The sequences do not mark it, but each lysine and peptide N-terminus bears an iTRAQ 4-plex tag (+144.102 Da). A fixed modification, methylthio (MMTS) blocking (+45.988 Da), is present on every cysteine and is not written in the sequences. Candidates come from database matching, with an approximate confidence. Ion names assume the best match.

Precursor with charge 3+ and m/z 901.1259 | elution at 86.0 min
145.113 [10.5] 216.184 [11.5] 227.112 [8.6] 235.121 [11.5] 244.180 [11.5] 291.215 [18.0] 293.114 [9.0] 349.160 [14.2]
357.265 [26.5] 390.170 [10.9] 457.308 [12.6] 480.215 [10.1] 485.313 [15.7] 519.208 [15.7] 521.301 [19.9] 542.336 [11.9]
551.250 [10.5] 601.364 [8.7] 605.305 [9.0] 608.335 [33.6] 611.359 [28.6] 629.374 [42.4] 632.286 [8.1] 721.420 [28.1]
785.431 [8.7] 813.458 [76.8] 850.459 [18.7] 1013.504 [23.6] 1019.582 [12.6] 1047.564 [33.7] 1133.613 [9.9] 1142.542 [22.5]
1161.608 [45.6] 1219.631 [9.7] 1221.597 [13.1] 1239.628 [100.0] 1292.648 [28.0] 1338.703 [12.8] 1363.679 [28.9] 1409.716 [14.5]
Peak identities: 291.215 (y1 +K) | 521.301 (y3 +TE) | 608.335 (y4 +S) | 721.420 (y5 +L) | 850.459 (y6 +E) | 1239.628 (y9 +PEY) | 1338.703 (y10 +V) | 1409.716 (y11 +A) | 244.180 (b1 +V) | 357.265 (b2 +I) | 485.313 (b3 +Q) | 542.336 (b4 +G) | 629.374 (b5 +S) | 813.458 (b7 +P[+15.9949]A) | 1047.564 (b9 +PH) | 1161.608 (b10 +N) | 1292.648 (b11 +M) | 1363.679 (b12 +A) | 1221.597 (y9-H2O) | 611.359 (b5-H2O) | 216.184 (a1) | 1133.613 (a10) | 293.114 (int EY) | 349.160 (int PHN) | 519.208 (int PEYE) | 632.286 (int PEYEL)
Interpretation: VIQGSP[+15.9949]APHNMAVPEYELSTEK
Confidence: 95%
Modifications: oxidation on P6
Elemental formula: C113[13C]6H189N29[15N]2O38S
Calculated mass: 2700.3673 Da
Error: -4.2 ppm
Intensity explained: 80%
Protein match: Ubiquinol-cytochrome c reductase iron-sulfur subunit (petA, Q9KIW4)
Residues: 170-191
Precursor neutral mass: 2700.356 Da

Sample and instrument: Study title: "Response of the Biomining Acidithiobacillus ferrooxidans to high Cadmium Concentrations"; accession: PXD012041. Sample origin: Acidithiobacillus ferrooxidans ATCC 53993. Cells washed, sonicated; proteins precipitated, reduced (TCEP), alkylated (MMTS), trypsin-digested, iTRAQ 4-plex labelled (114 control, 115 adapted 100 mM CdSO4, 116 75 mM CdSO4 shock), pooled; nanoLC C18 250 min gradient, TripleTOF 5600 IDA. Sample conditions: strain: ATCC 53993; material: cells; itraq mix: control (114), adapted to 100 mM CdSO4 (115), 60 min shock in 75 mM CdSO4 (116). The digesting enzyme was trypsin. MS used: TripleTOF 5600.